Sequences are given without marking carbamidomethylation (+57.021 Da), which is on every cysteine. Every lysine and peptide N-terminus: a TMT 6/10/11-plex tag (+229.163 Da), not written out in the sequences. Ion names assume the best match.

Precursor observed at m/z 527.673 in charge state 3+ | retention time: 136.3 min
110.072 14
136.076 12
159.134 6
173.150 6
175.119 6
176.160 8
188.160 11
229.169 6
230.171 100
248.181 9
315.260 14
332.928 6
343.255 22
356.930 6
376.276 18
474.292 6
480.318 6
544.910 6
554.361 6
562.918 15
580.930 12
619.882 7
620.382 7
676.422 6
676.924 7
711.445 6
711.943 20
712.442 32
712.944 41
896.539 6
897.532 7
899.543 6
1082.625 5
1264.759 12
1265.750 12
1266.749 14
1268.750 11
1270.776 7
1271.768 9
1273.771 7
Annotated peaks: 376.28 is y_1+, 554.36 is y_6++, 619.88 is y_7++, 343.26 is b_1+, 474.29 is b_2+, 315.26 is a_1+, 230.17 is intact tag, 620.38 is y_7++ M+1
Best candidate: LMSTVSKK (0.90)
Mods: only the fixed ones | Chemical formula: C62[13C]12H132N13[15N]3O18S | Matched intensity: 35% | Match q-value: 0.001 | Taxon: Mus musculus | Measured neutral mass: 1579.997 Da

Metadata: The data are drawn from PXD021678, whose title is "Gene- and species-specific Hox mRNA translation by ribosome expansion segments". This one is from Mus musculus. The study asks how a stem-loop in the 5' UTR of mouse Hoxa9 mRNA recruits ribosomes through rRNA expansion segment ES9S. RNA-protein complexes were pulled down with 4xS1m-aptamer fusion RNAs (Hoxa9 elements P3 and P4 in C3H/10T1/2 cell lysate; Hoxa9 IRES180 and an unrelated viral IRES in E11.5 embryo lysate) against an aptamer-only control, and quantified by TMT 6plex. Experimental condition: strain: C3H/10T1/2; material: cell lysate; extract: 4xS1m aptamer RNA pulldown, RNase A eluate. Protease used: trypsin. Run on LTQ Orbitrap Elite, fragmented with HCD.